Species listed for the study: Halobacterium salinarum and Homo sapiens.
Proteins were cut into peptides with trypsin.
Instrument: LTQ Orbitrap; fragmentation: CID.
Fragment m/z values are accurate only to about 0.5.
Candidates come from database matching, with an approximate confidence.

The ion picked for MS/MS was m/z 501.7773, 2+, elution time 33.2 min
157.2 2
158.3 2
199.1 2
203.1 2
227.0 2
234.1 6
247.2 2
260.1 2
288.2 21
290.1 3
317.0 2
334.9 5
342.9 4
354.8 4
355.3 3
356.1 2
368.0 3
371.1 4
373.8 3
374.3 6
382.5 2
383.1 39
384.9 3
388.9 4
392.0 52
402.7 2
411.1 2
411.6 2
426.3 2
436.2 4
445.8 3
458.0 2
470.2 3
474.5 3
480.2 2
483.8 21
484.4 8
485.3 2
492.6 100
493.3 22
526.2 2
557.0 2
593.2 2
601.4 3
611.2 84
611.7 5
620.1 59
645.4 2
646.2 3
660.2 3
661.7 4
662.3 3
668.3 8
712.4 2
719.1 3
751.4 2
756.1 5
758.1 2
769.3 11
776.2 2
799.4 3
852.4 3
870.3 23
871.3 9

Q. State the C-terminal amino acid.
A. N (asparagine).

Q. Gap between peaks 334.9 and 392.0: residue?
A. The gap is 57.1, which matches glycine (G), residue mass 57.0.

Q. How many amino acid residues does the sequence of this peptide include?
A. 10 residues.

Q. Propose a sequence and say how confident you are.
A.
* ILGVDLGTTN, secure

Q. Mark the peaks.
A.
| m/z | ion |
|---|---|
| 492.6 | prec-18^2+ |
| 611.2 | b6 |
| 620.1 | y6 |
| 392.0 | y4 |
| 383.1 | b4 |
| 870.3 | b9 |
| 769.3 | b8 |
| 871.3 | b9 iso1 |
| 668.3 | b7 |
| 234.1 | y2 |
| 334.9 | y3 |
| 719.1 | y7 |
| 852.4 | b9-18 |
| 355.3 | a4 |
| 593.2 | b6-18 |
| 199.1 | a2 |
| 751.4 | b8-18 |